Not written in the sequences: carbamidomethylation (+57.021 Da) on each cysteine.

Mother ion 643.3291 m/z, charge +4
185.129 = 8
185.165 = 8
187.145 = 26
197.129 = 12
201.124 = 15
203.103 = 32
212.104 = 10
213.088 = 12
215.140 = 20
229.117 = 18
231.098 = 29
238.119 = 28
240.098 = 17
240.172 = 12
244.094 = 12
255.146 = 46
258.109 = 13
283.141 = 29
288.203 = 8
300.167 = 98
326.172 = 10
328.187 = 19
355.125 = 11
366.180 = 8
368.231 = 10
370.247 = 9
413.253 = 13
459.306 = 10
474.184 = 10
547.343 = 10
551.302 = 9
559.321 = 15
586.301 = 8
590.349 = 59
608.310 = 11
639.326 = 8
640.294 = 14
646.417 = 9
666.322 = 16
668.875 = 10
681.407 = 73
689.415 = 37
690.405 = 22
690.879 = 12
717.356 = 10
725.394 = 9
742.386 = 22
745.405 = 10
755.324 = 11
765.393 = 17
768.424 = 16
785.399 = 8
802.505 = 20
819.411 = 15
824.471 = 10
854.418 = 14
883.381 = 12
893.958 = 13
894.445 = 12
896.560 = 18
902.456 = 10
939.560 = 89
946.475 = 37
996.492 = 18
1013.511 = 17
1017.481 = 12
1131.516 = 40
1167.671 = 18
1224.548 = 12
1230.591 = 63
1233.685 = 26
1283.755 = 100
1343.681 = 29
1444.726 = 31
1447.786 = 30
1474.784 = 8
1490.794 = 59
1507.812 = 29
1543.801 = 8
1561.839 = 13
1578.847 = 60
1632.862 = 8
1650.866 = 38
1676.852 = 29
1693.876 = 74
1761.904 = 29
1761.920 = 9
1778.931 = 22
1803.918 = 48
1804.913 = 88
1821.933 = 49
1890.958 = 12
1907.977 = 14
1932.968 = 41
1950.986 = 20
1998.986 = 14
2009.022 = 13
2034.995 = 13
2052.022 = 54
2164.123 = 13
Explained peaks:
300.167,b7+++
1230.591,y10
1131.516,y9
1650.866,b14-H2O
1444.726,y12
1343.681,y11
996.492,b8-NH3
765.393,y6
1013.511,b8
666.322,y5
768.424,b13-H2O++
1017.481,y8
902.456,y7
551.302,y4
785.399,b6
185.129,b2
Peptide matches: {"IAEHYK[+43.0058]LDLTIVNDHVDQTFR": "85%"}
Chemical formula: C114H176N32O36
Theoretical neutral mass: 2569.2925 Da
Explained intensity: 18%
Bonds covered: 13 of 20
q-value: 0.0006
Neutral mass: 2569.287 Da

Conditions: Organism: Enterobacter cloacae. Sample conditions: strain: ATCC 23355; material: cell lysate; extract: streptavidin enrichment of click-labelled proteins. Digestion enzyme: trypsin. Mass spectrometer used: Q Exactive Plus. Processing: isotope clusters collapsed and converted to charge 1; other peaks left as measured.